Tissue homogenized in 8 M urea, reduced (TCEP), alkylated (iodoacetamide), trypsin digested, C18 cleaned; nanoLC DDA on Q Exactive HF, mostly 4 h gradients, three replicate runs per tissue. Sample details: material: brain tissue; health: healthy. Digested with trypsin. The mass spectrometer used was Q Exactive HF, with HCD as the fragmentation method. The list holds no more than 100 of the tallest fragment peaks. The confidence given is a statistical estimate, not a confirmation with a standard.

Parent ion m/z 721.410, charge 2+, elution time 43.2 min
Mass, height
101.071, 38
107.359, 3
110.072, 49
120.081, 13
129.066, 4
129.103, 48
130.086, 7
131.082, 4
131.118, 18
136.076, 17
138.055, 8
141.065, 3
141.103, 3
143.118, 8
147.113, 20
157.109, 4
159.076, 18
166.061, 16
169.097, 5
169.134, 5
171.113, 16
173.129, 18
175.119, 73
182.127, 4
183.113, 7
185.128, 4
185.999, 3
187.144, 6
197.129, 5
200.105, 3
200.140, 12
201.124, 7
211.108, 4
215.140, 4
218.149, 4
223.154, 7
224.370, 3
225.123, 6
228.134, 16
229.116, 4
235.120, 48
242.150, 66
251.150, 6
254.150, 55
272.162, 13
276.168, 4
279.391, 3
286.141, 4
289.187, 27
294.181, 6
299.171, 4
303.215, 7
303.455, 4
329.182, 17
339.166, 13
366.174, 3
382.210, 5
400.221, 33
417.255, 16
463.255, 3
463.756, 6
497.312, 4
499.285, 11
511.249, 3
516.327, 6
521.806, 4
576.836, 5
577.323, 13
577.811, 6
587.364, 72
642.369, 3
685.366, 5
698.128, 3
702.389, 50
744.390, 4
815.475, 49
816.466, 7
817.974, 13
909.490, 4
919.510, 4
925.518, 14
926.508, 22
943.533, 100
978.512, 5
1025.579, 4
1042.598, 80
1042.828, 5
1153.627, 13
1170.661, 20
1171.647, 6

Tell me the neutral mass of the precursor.
1440.805 Da, the result of (m/z minus 1.00728) times 2.

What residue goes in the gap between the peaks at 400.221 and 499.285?
Measured gap 99.064 versus residue mass 99.068: a match to valine (V).

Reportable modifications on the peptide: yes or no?
No modifications to list.

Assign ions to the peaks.
101.071 is imm Q, 131.082 is a2, 141.065 is b2-H2O, 143.118 is internal AV-CO, 157.109 is y1-H2O, 159.076 is b2, 171.113 is internal AV, 173.129 is internal SL-CO, 175.119 is y1, 183.113 is internal SL-H2O, 200.140 is internal QV-CO, 201.124 is internal SL, 228.134 is internal QV, 242.150 is internal LQ, 254.150 is b3-H2O, 272.162 is b3, 286.141 is internal DAV, 303.215 is y2, 329.182 is internal SLQ, 382.210 is b4-H2O, 400.221 is b4, 417.255 is y3, 463.756 is y8-NH3 2+, 499.285 is b5, 516.327 is y4, 521.806 is y9 2+, 576.836 is y10-H2O 2+, 577.323 is y10-NH3 2+, 587.364 is y5, 642.369 is y11 2+, 685.366 is y6-NH3, 702.389 is y6, 815.475 is y7, 925.518 is y8-H2O, 926.508 is b9, 943.533 is y8, 1025.579 is b10, 1042.598 is y9, 1153.627 is y10-NH3, 1170.661 is y10

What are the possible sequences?
ASLQVQLDAVNKR [0.99]

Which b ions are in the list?
b2, b3, b4, b5, b9 and b10.

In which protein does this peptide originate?
Tripartite motif-containing protein 2 (TRIM2, A0ABI7ZAH0), residues 163 to 175.

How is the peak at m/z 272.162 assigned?
The peak at m/z 272.162 is the ion b3, which here means the first 3 residues (ASL), charge 1+.